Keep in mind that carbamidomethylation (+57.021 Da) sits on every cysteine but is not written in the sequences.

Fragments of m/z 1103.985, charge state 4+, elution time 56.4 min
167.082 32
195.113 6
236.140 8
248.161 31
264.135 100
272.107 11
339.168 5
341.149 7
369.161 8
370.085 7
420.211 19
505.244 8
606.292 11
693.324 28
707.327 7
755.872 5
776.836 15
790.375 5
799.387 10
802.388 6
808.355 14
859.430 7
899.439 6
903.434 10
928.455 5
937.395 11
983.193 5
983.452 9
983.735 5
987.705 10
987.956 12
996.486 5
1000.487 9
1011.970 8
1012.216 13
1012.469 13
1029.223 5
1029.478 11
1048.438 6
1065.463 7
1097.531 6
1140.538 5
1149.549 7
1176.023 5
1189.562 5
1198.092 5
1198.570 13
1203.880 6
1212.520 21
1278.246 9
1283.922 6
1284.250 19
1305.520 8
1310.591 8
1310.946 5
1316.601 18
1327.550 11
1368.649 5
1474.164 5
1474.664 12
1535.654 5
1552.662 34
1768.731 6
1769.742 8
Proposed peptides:
#1 MAS(+79.97)PPPSGPPSAAHTPFHQSPVEEKSEPQDFQEDSWGDTK	highly likely
PTMs: phosphorylation on S3
Elemental formula: C189H275N50O69PS
Calculated monoisotopic mass: 4411.9005 Da
Explained intensity: 45%
Source protein: Microtubule-associated protein 1A (Map1a, Q9QYR6)
Location: 989-1028
Observed mass: 4411.911 Da
Fragment assignments: 248.161 (y2), 272.107 (b3-H3PO4), 339.168 (int. PPSG), 341.149 (int. PQD), 369.161 (b4-H3PO4), 370.085 (b3), 420.211 (y4), 606.292 (y5), 693.324 (y6), 707.327 (b8-H3PO4), 776.836 (y13(2+)), 808.355 (y7), 937.395 (y8), 1029.478 (b29(3+)), 1048.438 (y9-NH3), 1065.463 (y9), 1176.023 (y20(2+)), 1212.520 (y10), 1283.922 (y35(3+)), 1284.250 (y35(3+) isotope), 1327.550 (y11), 1368.649 (b15-H3PO4), 1474.164 (y25(2+)), 1474.664 (y25(2+) isotope), 1552.662 (y13), 1768.731 (y15), 1769.742 (y15 isotope)

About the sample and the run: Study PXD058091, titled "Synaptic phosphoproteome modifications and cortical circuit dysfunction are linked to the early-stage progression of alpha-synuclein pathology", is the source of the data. Sample origin: Mus musculus. Sample details: strain: C57; material: sensorimotor cortex homogenate; treatment: monomeric alpha-synuclein (control); time: 3 months post-injection; extract: phosphopeptide enrichment (PolyMAC). Proteins were cut into peptides with trypsin. Spectra were acquired by HCD fragmentation; the instrument was Orbitrap Fusion Lumos.